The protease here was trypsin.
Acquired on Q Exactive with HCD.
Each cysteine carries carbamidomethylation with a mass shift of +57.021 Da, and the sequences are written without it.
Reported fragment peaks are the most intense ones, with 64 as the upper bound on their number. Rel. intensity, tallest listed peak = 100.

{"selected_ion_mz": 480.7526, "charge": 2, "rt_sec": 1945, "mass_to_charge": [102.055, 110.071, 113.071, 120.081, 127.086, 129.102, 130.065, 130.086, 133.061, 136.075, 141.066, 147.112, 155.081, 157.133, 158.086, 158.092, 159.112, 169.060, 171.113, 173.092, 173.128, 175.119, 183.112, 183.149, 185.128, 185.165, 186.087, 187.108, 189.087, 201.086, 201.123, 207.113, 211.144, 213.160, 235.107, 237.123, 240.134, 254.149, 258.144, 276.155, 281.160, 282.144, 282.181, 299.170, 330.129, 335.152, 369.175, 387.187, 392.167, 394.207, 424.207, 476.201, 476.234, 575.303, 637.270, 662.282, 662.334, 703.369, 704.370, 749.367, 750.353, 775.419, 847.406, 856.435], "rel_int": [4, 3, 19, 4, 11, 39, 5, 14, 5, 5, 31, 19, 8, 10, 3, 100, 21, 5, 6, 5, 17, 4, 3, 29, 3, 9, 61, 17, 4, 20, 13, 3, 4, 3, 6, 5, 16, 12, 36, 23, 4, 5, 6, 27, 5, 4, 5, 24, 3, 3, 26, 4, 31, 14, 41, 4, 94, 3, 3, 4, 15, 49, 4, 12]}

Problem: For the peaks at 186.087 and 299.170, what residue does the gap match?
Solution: gap=113.083; residue=leucine or isoleucine (L/I); residue mass=113.084

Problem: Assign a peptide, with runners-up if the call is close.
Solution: NAISVAEEK [99%]

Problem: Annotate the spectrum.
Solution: imm. E 102.055 | y1-H2O 129.102 | y1-NH3 130.086 | y1 147.112 | AI-CO internal 157.133 | a2 158.092 | SV-CO internal 159.112 | b2-NH3 169.060 | VA internal 171.113 | AE-CO internal 173.092 | IS-CO internal 173.128 | IS-H2O internal 183.112 | AI internal 185.128 | b2 186.087 | SV internal 187.108 | AE internal 201.086 | IS internal 201.123 | y2-H2O 258.144 | y2 276.155 | b3-H2O 281.160 | b3-NH3 282.144 | b3 299.170 | AEE internal 330.129 | b4-NH3 369.175 | y3-H2O 387.187 | y4 476.234 | y5 575.303 | y6 662.334 | y7 775.419

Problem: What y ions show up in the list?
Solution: y1, y2, y4, y5, y6 and y7.

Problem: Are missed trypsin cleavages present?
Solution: Missed cleavages: none.